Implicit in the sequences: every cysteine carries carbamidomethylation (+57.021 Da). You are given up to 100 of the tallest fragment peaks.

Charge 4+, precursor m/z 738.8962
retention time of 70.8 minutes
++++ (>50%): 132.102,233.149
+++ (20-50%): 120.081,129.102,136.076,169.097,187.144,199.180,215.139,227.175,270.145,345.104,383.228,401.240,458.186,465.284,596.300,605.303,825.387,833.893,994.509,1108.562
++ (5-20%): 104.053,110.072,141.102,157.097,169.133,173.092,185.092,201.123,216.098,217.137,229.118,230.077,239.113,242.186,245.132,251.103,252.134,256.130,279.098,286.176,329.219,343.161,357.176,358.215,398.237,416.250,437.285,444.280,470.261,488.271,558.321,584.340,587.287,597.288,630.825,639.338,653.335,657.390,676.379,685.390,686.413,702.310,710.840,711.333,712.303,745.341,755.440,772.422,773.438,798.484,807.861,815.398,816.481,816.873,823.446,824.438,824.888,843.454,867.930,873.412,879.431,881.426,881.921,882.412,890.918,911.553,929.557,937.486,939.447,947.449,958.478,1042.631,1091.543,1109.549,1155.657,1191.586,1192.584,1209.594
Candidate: IITHPNFNGNTLDNDIMLIKLSSPATL (99%)
Modified residues: none
Calculated mass: 2951.5426 Da
Mass error: +4.4 ppm
Share of listed intensity explained: 69%
Cleavages seen: 15 of 26
Source protein: Trypsin (P00761)
Organism: Sus scrofa
Measured neutral mass: 2951.556 Da
Stretches of unproven order: T3-H4, P5-N6, L12-D15, I16-L18, K20-S22, P24-A25
Assignments: immonium M = 104.053; immonium H = 110.072; immonium F = 120.081; y1 = 132.102; int(PA-CO) = 141.102; int(SP-CO) = 157.097; int(PA) = 169.097; int(AT) = 173.092; int(SP) = 185.092; a2 = 199.180; int(LS) = 201.123; y2-H2O = 215.139; int(NT) = 216.098; int(IM-CO) = 217.137; b2 = 227.175; int(LD) = 229.118; int(DN) = 230.077; y2 = 233.149; int(TH) = 239.113; int(IK) = 242.186; int(IM) = 245.132; int(PAT-H2O) = 252.134; int(SPA) = 256.130; int(PAT) = 270.145; y3-H2O = 286.176; int(KLS) = 329.219; int(LDN) = 343.161; int(DND) = 345.104; int(SPAT) = 357.176; int(IML) = 358.215; y4-H2O = 383.228; y4 = 401.240; int(KLSS) = 416.250; a4 = 437.285; int(LDND) = 458.186; b4 = 465.284; y5-H2O = 470.261; y5 = 488.271; b11-H2O^2+ = 596.300; b11^2+ = 605.303; b12-NH3^2+ = 653.335; b6 = 676.379; b13-NH3^2+ = 710.840; y8 = 816.481; b7 = 823.446; b15-H2O^2+ = 824.888; b15-NH3^2+ = 825.387; b15^2+ = 833.893; b16-H2O^2+ = 881.426; b16-NH3^2+ = 881.921; y9-H2O = 911.553; y9 = 929.557; b8 = 937.486; b17-NH3^2+ = 947.449; b9 = 994.509; b10 = 1108.562; b11-H2O = 1191.586; b11-H2O isotope = 1192.584; b11 = 1209.594

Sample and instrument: Species in the dataset: Mus musculus and Rattus norvegicus. The enzyme used for digestion was trypsin.